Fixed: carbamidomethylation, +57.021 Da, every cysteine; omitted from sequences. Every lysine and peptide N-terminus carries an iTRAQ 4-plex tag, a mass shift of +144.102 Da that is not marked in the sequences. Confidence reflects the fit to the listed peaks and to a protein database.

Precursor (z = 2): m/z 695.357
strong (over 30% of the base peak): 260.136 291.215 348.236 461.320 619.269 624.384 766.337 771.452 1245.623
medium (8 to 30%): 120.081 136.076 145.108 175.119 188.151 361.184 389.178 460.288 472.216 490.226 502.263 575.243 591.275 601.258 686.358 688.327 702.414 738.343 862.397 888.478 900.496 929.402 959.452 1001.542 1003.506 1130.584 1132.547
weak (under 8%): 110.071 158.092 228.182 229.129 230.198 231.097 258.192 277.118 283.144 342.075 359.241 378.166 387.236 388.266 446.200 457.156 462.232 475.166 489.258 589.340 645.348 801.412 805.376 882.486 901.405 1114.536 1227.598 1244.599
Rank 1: DETEFYLGK
Probability: 99%
Modified residues: only the fixed ones | Molecular formula: C58[13C]6H96N12[15N]2O20 | Calculated mass: 1388.7067 Da | Source protein: Large ribosomal subunit protein eL33 (Rpl35a, O55142) | Position in protein: 37-45 | Taxon: Mus musculus | Residues the ladder does not order: none
Peak labels:
imm(F) 120.08
imm(Y) 136.08
intact tag 145.11
internal ET 231.10
b1 260.14
internal EF 277.12
y1 291.22
y2 348.24
a2 361.18
internal TEF 378.17
b2 389.18
y3 461.32
a3 462.23
b3-H2O 472.22
b3 490.23
a4 591.28
b4-H2O 601.26
b4 619.27
y4 624.38
parent-H2O++ 686.36
a5 738.34
b5 766.34
y5 771.45
y6-H2O 882.49
y6 900.50
a6 901.41
b6 929.40
y7 1001.54
y8 1130.58

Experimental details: Organism of origin: Mus musculus. Experimental condition: material: sperm; itraq mix: Cmtm4 knockout and wild type. Proteins were proteolysed with trypsin. For these measurements the instrument was Q Exactive.